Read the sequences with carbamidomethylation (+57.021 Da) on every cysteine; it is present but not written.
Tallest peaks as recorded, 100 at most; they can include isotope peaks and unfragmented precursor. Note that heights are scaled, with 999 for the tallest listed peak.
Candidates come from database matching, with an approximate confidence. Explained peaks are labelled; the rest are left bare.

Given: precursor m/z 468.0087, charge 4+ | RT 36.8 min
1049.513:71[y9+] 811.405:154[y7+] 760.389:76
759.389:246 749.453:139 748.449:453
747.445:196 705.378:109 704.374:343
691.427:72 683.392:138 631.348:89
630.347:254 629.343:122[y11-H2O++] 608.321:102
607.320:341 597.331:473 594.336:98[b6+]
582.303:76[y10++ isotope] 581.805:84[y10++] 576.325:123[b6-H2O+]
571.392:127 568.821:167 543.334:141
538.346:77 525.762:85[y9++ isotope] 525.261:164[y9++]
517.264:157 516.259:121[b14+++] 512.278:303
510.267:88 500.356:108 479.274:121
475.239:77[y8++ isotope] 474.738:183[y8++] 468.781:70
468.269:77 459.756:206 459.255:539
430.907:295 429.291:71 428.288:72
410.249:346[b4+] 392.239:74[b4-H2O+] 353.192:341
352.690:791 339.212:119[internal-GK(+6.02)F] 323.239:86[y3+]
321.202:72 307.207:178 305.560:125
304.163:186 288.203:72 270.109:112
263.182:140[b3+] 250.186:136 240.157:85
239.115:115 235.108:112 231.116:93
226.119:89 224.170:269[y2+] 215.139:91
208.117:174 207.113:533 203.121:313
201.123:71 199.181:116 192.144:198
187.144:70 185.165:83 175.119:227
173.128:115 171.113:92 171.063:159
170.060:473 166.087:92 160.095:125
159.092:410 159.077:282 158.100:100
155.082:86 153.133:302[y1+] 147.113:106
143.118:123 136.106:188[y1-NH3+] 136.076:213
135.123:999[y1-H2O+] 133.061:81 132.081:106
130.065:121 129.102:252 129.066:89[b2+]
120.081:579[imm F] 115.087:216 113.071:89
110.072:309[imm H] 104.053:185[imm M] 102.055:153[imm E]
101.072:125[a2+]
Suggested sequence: AGK(+6.02)FPSLLTHNENMVAK(+6.02)
Confidence in the match: almost certain
Modifications: a heavy SILAC label on K3 and a heavy SILAC label on K17; Calculated monoisotopic mass: 1868.0017 Da; Error: +2.1 ppm; Matched intensity: 29%; Cleavages seen: 11 of 16; Source protein: Large ribosomal subunit protein uL1 (Rpl10a, P53026); Location: 131-147; Species: Mus musculus; Neutral mass: 1868.006 Da

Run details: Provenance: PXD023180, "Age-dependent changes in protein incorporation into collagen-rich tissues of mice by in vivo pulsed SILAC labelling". Derived from Mus musculus. Experimental condition: treatment: pulsed SILAC heavy lysine diet. Cleaved with trypsin. Which fragmentation method? HCD.